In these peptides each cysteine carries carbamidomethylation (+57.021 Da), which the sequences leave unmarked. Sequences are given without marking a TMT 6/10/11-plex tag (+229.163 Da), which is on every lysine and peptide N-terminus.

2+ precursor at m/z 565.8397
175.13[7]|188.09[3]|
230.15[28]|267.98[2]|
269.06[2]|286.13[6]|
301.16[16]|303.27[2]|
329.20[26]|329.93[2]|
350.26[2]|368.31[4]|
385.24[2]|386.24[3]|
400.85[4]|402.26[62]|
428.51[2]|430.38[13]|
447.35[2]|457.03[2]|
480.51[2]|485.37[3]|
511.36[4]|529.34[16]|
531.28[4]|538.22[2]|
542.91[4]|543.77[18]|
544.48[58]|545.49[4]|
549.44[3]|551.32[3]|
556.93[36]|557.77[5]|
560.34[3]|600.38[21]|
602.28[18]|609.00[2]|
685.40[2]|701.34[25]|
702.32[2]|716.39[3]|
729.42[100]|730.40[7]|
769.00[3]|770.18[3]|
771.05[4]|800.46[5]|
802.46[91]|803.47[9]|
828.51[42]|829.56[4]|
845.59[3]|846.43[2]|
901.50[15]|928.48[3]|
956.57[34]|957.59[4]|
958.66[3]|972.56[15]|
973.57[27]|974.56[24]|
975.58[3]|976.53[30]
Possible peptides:
- VTVAEVQR (0.99)
Molecular formula: C46[13C]4H88N13[15N]O15 | Calculated mass: 1129.6658 Da | Mass error: -0.9 ppm | Cleavages seen: 7 of 7 | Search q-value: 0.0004 | Observed mass: 1129.665 Da
Fragment matches:
175.13	y1
303.27	y2
531.28	y4
602.28	y5
701.34	y6
802.46	y7
329.20	b1
430.38	b2
529.34	b3
600.38	b4
729.42	b5
828.51	b6
956.57	b7
286.13	y2-NH3
385.24	y3-NH3
511.36	b3-H2O
301.16	a1
800.46	a6
402.26	y3 or a2
556.93	precursor-H2O 2+
702.32	y6 13C
730.40	b5 13C
803.47	y7 13C
829.56	b6 13C
957.59	b7 13C

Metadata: Biological source: Homo sapiens. The sample: fraction: 17. The protease here was trypsin. Setup: Orbitrap Fusion Lumos, CID. Low-resolution MS/MS; allow 0.5 m/z on fragment masses.